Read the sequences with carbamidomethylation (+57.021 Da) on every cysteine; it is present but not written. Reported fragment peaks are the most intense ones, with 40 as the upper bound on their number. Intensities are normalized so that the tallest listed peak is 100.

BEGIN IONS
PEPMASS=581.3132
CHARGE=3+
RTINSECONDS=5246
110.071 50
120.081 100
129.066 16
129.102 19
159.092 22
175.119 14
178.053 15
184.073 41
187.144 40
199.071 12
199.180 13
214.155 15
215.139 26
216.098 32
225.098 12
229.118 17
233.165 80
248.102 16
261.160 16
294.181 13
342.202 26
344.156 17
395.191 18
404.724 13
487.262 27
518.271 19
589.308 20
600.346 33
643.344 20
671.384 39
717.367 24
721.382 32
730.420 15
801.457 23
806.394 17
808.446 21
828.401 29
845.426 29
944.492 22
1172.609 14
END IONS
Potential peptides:
1. TNQILDLVQQASHFK - high, 99%
PTMs: none
Monoisotopic mass: 1740.9159 Da
Bonds covered: 10 of 14
Taxon: Phaffia rhodozyma
Stretches of unproven order: T1-N2, D6-L7, S12-H13, F14-K15
Marked peaks: 110.071: H immonium, 120.081: F immonium, 129.102: y1-18, 199.071: b2-17, 216.098: b2, 294.181: y2, 342.202: int(ILD), 344.156: b3, 518.271: y4, 589.308: y5, 643.344: y11^2+, 717.367: y6, 828.401: y7-17, 845.426: y7, 944.492: y8, 1172.609: y10

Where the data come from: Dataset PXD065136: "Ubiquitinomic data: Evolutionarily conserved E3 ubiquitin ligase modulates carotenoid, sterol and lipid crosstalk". Sample: Phaffia rhodozyma. Recorded for this sample: strain: CBS 6938; genotype: wild type; material: cells; time: 12 h culture; extract: K-ε-GG ubiquitin remnant peptide enrichment. Enzymatic digestion was performed using trypsin. Mass spectrometer: Q Exactive HF-X. Fragmentation method: HCD.